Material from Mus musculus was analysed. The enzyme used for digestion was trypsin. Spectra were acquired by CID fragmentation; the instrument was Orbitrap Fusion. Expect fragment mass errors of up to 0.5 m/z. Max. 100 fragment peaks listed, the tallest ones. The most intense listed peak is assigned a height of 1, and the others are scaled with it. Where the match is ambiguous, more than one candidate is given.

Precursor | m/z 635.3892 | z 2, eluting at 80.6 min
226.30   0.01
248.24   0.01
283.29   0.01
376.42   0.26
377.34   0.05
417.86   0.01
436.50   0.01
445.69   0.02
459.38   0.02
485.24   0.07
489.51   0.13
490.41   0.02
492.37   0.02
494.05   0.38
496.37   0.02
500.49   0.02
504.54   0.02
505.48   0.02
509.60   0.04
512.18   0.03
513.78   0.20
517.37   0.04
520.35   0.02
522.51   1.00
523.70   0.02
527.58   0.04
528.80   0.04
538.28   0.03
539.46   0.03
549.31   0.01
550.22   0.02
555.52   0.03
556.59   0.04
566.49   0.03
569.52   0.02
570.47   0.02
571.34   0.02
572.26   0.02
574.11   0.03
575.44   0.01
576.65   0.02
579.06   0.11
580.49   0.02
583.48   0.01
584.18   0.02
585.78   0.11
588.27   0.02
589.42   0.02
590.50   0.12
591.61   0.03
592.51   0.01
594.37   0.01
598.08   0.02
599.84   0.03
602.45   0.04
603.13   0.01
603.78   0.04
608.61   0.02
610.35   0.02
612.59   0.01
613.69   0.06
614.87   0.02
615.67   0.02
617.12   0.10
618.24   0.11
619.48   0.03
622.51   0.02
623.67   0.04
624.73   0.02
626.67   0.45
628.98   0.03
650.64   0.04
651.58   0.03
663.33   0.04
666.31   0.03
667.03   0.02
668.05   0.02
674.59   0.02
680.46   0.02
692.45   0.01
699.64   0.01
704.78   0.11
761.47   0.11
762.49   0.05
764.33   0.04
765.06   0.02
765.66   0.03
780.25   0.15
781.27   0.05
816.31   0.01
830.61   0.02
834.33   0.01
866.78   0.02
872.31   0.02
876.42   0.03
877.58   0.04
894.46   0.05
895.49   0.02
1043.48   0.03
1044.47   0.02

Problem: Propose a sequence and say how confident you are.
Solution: {"ILGPQGNTIK(tmt)": "99%"}

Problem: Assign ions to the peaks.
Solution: {"376.42": "y1+", "489.51": "y2+", "590.50": "y3+", "704.78": "y4+", "761.47": "y5+", "494.05": "y7++", "522.51": "y8++", "579.06": "y9++", "566.49": "b6+", "680.46": "b7+", "894.46": "b9+", "492.37": "b5-NH3+", "663.33": "b7-NH3+", "877.58": "b9-NH3+", "626.67": "precursor-H2O++", "377.34": "y1+ 13C", "490.41": "y2+ 13C", "591.61": "y3+ 13C", "762.49": "y5+ 13C", "895.49": "b9+ 13C"}

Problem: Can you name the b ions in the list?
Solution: b6, b7 and b9.

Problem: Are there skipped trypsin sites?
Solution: There are none.

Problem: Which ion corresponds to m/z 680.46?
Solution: That peak, m/z 680.46, is b7+: the first 7 residues (ILGPQGN), charge 1+.

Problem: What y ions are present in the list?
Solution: y1, y2, y3, y4, y5, y7, y8 and y9.